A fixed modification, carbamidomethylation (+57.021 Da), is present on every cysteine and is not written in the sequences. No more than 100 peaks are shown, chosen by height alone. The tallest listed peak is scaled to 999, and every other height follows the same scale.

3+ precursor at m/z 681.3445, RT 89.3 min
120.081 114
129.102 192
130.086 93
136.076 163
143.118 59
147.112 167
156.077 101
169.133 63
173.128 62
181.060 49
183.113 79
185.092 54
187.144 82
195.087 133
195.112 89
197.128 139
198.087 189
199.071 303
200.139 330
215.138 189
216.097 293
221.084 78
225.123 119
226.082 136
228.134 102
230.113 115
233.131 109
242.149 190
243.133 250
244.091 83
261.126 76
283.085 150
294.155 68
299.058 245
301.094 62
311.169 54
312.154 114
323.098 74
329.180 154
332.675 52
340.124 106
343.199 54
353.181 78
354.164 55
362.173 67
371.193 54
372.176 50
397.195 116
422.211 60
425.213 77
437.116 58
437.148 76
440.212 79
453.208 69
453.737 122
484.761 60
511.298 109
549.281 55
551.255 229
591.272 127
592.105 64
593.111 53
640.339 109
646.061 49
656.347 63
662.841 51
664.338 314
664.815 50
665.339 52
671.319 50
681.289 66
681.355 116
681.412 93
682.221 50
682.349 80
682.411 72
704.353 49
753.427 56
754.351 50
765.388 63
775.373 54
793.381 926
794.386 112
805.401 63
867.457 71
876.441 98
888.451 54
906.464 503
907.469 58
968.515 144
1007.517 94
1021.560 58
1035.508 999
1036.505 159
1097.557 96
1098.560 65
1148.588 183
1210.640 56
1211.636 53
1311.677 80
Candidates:
1. ENNIM(ox)ITLETNIEHNLK | secure, 99%
PTMs: oxidation on M5
Molecular formula: C86H144N24O31S
Calculated mass: 2041.0150 Da
Precursor error: -1.6 ppm
Explained intensity: 17%
Cleavages seen: 10 of 16
Source protein: STE20-like serine/threonine-protein kinase (SLK, Q9H2G2)
Species: Homo sapiens
Observed mass: 2041.012 Da
Order not shown by the fragments: E1-N2, N3-I6, H14-L16
Fragment matches: 147.11 -> y1; 511.30 -> y4; 640.34 -> y5; 753.43 -> y6; 867.46 -> y7; 968.52 -> y8; 484.76 -> y8²⁺; 1097.56 -> y9; 549.28 -> y9²⁺; 1210.64 -> y10; 1311.68 -> y11; 656.35 -> y11²⁺; 244.09 -> b2; 129.10 -> y1-H2O; 130.09 -> y1-NH3; 226.08 -> b2-H2O; 340.12 -> b3-H2O; 453.21 -> b4-H2O; 216.10 -> a2; 1098.56 -> y9 iso1; 1211.64 -> y10 iso1

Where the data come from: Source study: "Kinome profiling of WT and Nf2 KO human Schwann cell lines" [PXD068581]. The sample material stems from Homo sapiens. Sample details: strain: hTERT ipn02.3 2lambda Schwann cell line; material: cultured Schwann cells; genotype: NF2 knockout; clone: NF2 knockout clone 3; medium: DMEM with 10% fetal bovine serum; extract: multiplexed kinase inhibitor bead (MIB) enrichment. Proteolytic enzyme: trypsin. Instrument: Q Exactive HF; fragmentation: HCD.